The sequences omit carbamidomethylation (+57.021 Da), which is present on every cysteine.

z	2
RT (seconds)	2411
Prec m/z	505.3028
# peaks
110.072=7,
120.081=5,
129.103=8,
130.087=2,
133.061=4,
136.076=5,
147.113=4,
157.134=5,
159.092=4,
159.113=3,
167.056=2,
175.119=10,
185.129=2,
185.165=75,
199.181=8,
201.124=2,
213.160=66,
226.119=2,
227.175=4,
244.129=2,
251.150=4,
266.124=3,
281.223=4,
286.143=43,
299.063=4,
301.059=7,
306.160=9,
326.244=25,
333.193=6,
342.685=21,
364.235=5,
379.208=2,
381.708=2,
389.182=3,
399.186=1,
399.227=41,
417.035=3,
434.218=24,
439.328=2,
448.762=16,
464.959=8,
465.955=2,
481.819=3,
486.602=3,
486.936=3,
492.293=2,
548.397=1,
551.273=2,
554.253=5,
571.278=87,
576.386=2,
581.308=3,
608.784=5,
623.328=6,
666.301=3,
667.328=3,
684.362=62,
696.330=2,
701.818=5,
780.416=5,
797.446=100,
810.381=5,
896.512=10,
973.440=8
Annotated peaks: immonium H (110.072), y1 (175.119), a2 (185.165), internal LL-CO (199.181), b2 (213.160), internal LL (227.175), internal LH (251.150), internal HQ (266.124), y4^2 (286.143), y2 (306.160), b3 (326.244), y5^2 (342.685), internal LLH (364.235), internal LHQ (379.208), y6^2 (399.227), y3 (434.218), b4 (439.328), y7^2 (448.762), internal LLHQ (492.293), y4-NH3 (554.253), y4 (571.278), b5 (576.386), y5 (684.362), y6-NH3 (780.416), y6 (797.446), y7 (896.512)
Suggested sequence: LVLLHQMR
Estimated probability: 0.99
Not ruled out: n/a
Mods: none | Molecular formula: C45H80N14O10S | Error: +0.8 ppm | Protein match: Interferon omega-1 (IFNW1, P05000) | Protein's organism: Homo sapiens | Neutral mass: 1008.591 Da

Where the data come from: The sample was obtained from Homo sapiens. Spectra were acquired by HCD fragmentation.